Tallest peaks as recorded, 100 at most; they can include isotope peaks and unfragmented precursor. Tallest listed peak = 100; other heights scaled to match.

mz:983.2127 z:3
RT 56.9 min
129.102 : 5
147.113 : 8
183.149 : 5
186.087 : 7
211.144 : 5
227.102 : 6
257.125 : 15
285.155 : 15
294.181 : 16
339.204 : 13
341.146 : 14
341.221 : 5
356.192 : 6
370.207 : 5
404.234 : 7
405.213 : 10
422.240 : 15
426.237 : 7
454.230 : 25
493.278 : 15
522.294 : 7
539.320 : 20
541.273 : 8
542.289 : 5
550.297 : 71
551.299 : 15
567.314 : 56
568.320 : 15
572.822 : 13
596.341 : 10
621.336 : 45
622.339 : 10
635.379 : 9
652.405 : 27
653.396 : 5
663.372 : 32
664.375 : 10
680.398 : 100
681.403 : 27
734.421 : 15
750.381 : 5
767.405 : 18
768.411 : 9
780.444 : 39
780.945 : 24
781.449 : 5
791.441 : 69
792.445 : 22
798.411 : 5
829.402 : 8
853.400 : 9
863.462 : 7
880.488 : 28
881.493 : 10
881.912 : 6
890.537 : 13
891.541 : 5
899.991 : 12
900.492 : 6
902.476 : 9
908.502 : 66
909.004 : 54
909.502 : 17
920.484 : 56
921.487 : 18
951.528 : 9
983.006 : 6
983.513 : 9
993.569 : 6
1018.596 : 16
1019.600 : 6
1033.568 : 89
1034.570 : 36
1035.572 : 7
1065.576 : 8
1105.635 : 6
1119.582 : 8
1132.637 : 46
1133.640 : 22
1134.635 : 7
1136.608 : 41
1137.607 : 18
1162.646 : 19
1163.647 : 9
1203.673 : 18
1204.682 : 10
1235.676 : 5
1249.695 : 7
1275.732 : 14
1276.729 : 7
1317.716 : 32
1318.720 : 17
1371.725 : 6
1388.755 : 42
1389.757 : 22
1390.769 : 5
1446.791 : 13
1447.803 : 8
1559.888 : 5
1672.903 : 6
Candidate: LPENLLPLQSGIGNIANAVIEGLAGAQFK
Conf.: 99%
PTMs: none
Chemical formula: C133H219N35O40
Calculated mass: 2946.6179 Da
Precursor mass error: -0.5 ppm
Explained intensity: 72%
Cleavages seen: 24 of 28
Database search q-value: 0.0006
Species: Saccharomyces cerevisiae
Observed mass: 2946.616 Da
Labelled peaks: 680.398 = b6, 1033.568 = y10, 550.297 = y5, 791.441 = y8, 567.314 = b5, 920.484 = y9, 1132.637 = y11, 621.336 = y6, 1388.755 = y14, 1034.570 = y10 M+1, 1317.716 = y13, 663.372 = b6-NH3, 652.405 = a6, 681.403 = b6 M+1, 454.230 = b4, 1389.757 = y14 M+1, 792.445 = y8 M+1, 1133.640 = y11 M+1, 539.320 = a5, 1162.646 = b11, 1203.673 = y12, 921.487 = y9 M+1, 1318.720 = y13 M+1, 294.181 = y2, 1018.596 = b9, 551.299 = y5 M+1, 734.421 = y7, 422.240 = y3, 257.125 = internal-ANA, 285.155 = internal-IGN, 568.320 = b5 M+1, 493.278 = y4, 341.146 = internal-PEN, 1275.732 = b12, 890.537 = b8, 339.204 = internal-PLQ, 1446.791 = b14, 405.213 = y3-NH3, 596.341 = internal-PLQSGI, 664.375 = b6-NH3 M+1, 622.339 = y6 M+1, 1204.682 = y12 M+1, 1163.647 = b11 M+1, 902.476 = y9-H2O, 1447.803 = b14 M+1, 147.113 = y1, 186.087 = internal-AN, 1134.635 = y11 M+2, 426.237 = a4, 1035.572 = y10 M+2, 1276.729 = b12 M+1, 356.192 = internal-GNIA, 1019.600 = b9 M+1, 1371.725 = y14-NH3, 1105.635 = b10, 227.102 = internal-PE, 1672.903 = y17, 183.149 = a2, 370.207 = internal-IANA, 1390.769 = y14 M+2, 891.541 = b8 M+1, 129.102 = y1-H2O, 341.221 = internal-NLL, 1559.888 = b15, 211.144 = b2

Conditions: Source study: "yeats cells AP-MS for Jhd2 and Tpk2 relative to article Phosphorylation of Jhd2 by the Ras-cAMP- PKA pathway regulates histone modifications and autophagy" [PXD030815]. In terms of species, the sample is from Saccharomyces cerevisiae. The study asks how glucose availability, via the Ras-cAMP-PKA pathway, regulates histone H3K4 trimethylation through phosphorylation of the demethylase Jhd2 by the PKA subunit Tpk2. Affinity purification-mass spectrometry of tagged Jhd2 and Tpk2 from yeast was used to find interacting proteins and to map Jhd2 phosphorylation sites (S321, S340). The sample: material: affinity-purified protein complexes from cell lysate; medium: YPD rich medium; time: grown to OD600 1.0; extract: anti-FLAG or IgG bead affinity purification, on-bead trypsin digest. Enzyme: trypsin. Fragment spectra were generated by HCD and measured on Q Exactive HF.